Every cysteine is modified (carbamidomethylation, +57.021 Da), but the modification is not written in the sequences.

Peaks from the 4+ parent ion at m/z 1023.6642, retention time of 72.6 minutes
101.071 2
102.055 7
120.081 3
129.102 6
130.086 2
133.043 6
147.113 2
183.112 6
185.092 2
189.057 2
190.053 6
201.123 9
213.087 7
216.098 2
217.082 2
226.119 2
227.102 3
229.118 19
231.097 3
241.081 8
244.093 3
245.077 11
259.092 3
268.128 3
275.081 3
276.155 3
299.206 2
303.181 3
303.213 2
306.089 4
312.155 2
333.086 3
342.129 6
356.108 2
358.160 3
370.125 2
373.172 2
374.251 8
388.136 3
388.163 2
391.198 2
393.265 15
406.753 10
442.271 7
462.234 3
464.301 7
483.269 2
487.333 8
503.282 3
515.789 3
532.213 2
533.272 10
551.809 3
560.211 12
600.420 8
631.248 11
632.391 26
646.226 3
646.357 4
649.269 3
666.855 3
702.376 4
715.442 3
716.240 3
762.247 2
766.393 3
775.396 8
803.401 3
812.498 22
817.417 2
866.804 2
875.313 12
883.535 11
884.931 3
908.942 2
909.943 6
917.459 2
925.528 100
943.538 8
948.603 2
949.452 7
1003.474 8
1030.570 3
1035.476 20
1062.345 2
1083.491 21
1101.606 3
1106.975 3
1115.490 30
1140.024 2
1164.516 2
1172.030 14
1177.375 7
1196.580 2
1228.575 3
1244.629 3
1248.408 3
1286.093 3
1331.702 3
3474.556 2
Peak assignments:
147.113,y1
276.155,y2
503.282,y4
803.401,y14(2+)
884.931,y15(2+)
949.452,y16(2+)
1035.476,y18(2+)
1115.490,y19(2+)
1172.030,y20(2+)
1228.575,y21(2+)
646.226,b6
1062.345,b10
1177.375,b11
1248.408,b12
875.313,b16(2+)
129.102,y1-H2O
130.086,y1-NH3
373.172,y3-NH3
917.459,y16-CH4SO(2+)
1003.474,y18-CH4SO(2+)
1083.491,y19-CH4SO(2+)
1106.975,y19-NH3(2+)
1196.580,y21-CH4SO(2+)
226.119,b2-H2O
227.102,b2-NH3
342.129,b3-NH3
866.804,b16-NH3(2+)
244.093,internal-GGE
333.086,internal-CGD
388.163,internal-CNL
101.071,imm Q
102.055,imm E
133.043,imm C(cam)
Putative peptide: DKDDDGGEDDDANCNLICGDEYGPETRLSM[Oxidation]SQLNEK
Estimated probability: 90%
Modifications: oxidation on M30
Formula: C161H251N47O72S3
Theoretical neutral mass: 4090.6586 Da
Precursor mass error: -7.6 ppm
Bonds covered: 14 of 35
Source protein: ATP-dependent RNA helicase A (DHX9, Q08211)
Location: 595-630
Order not fixed by the main ion series: D1-G6, G7-D10, N13-N15, G19-D20, G23-Q32, L33-N34

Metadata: Sample species: Homo sapiens. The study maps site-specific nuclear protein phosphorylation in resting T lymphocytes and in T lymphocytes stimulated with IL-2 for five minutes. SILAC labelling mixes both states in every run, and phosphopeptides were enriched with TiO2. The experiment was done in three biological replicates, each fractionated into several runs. The sample was digested using trypsin. For these spectra the fragmentation method was HCD.